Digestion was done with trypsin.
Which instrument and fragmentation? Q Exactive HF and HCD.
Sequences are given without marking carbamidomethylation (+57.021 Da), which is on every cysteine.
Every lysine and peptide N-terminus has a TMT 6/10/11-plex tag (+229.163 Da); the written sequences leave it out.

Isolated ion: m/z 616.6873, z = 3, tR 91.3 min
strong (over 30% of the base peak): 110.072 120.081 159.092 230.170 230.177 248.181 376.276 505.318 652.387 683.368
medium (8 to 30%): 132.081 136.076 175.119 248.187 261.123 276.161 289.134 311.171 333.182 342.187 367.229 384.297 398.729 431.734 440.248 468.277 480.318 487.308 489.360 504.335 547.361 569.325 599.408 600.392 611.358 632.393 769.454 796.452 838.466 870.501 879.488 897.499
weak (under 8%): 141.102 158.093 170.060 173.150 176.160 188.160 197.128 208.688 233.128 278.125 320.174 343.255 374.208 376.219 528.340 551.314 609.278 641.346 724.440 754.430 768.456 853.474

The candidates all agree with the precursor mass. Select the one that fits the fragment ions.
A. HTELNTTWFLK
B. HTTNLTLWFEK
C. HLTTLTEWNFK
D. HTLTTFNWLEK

The answer is B.

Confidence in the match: 99%
Assignments: 376.276 -> y1, 505.318 -> y2, 652.387 -> y3, 838.466 -> y4, 367.229 -> b1, 468.277 -> b2, 569.325 -> b3, 683.368 -> b4, 342.187 -> b4^2, 796.452 -> b5, 398.729 -> b5^2, 897.499 -> b6, 487.308 -> y2-18, 551.314 -> b3-18, 276.161 -> b3-18^2, 333.182 -> b4-18^2, 879.488 -> b6-18, 440.248 -> b6-18^2, 768.456 -> a5, 110.072 -> imm. H, 120.081 -> imm. F, 159.092 -> imm. W, 230.170 -> intact tag